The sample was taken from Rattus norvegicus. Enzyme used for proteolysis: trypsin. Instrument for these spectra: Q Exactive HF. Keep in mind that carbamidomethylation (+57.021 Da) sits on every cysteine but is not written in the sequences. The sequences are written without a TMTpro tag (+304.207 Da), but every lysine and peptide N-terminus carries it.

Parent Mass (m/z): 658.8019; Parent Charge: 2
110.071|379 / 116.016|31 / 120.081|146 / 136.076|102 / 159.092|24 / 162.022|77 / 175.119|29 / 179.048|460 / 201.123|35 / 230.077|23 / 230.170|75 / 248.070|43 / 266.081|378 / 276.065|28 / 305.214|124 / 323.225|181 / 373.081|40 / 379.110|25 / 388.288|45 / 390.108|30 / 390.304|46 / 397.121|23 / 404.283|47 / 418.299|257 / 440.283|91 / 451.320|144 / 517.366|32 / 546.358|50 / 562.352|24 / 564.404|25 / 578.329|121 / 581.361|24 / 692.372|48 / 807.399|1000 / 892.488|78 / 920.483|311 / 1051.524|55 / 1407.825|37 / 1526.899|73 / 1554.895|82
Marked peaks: y1 179.048, int. ND 230.077, y2-H2O 248.070, y2 266.081, cleaved tag 305.214, y3-H2O 379.110, int. CND 390.108, a1 390.304, y3 397.121, b1 418.299, b2 578.329, b3 692.372, b4 807.399, a5 892.488, b5 920.483, b6 1051.524
Assignment: LCNDLMSC, high
Mods: only the fixed ones
Theoretical neutral mass: 1315.5895 Da
Share of listed intensity explained: 62%
Cleavages seen: 7 of 7
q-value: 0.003
From protein: Protein kinase C and casein kinase substrate in neurons protein 1 (Pacsin1, Q9Z0W5)
Measured neutral mass: 1315.589 Da